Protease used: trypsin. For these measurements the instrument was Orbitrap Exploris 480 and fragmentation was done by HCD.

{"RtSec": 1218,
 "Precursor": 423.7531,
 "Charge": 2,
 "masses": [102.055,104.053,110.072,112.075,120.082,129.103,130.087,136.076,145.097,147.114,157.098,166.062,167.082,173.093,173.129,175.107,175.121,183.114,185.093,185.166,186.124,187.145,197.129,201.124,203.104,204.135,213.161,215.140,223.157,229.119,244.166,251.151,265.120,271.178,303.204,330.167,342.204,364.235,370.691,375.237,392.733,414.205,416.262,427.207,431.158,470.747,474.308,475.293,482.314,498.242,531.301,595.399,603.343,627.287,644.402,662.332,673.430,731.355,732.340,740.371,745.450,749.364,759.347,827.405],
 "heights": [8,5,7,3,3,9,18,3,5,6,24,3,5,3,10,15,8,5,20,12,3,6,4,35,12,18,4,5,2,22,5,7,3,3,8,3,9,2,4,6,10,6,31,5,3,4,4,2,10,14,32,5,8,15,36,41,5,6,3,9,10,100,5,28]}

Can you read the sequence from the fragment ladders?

Converting the precursor at m/z 423.7531 (2+) to neutral mass gives 845.492 Da.

For the y series, read from the C-terminus and start from water plus a proton (19.018):
y1 147.114: +128.096 = K
y2 204.135: +57.021 = G
y3 303.204: +99.069 = V
y(n) 644.402: +341.198 = a stretch of undetermined residues
y(n) 745.450: +101.048 = T
Spacing between the final y ion and MH+: 101.05 = T

So far the sequence reads TT[341.198 Da]VGK, with masses in place of the unread parts.

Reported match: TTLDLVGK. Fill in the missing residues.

341.198 = LDL (calculated 341.195)
The whole peptide comes to 845.486 Da, against 845.492 measured.

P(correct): 98%
Assignments:
mz,ion
147.114,y1
204.135,y2
303.204,y3
644.402,y6
745.450,y7
203.104,b2
129.103,y1-H2O
130.087,y1-NH3
186.124,y2-H2O
185.093,b2-H2O
175.107,a2
Probable second peptide in the scan: VEVLSLEAHDR, charge 3, m/z 423.23; its peaks: y1 175.121, b2 229.119, y3 427.207, y4 498.242, y5 627.287, y6 740.371, y7 827.405